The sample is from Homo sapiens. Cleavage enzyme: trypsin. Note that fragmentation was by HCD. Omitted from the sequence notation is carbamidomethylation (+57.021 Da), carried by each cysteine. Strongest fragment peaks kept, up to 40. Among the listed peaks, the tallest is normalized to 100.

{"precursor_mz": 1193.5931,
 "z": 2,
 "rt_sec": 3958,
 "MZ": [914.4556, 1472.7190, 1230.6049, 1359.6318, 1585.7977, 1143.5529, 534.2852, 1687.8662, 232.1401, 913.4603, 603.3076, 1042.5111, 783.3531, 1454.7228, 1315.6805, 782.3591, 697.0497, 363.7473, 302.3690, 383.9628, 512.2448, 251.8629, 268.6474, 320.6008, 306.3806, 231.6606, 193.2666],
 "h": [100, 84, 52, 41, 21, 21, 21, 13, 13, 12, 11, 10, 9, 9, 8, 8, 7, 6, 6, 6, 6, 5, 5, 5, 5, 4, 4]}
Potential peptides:
- LIENNDTILESTQPVDELEGR via the M+1 peak: fairly high
Formula: C100H165N27O40
Cleavages seen: 9 of 20
Source protein: Serine protease FAM111A (FAM111A, Q96PZ2)
Position in protein: 242-262
Observed mass: 2385.172 Da (M+1 peak)
Matched peaks: y8 914.4556 | y13 1472.7190 | y11 1230.6049 | y12 1359.6318 | y14 1585.7977 | y10 1143.5529 | y2 232.1401 | b8 913.4603 | y5 603.3076 | y9 1042.5111 | b7-NH3 783.3531 | b7-H2O 782.3591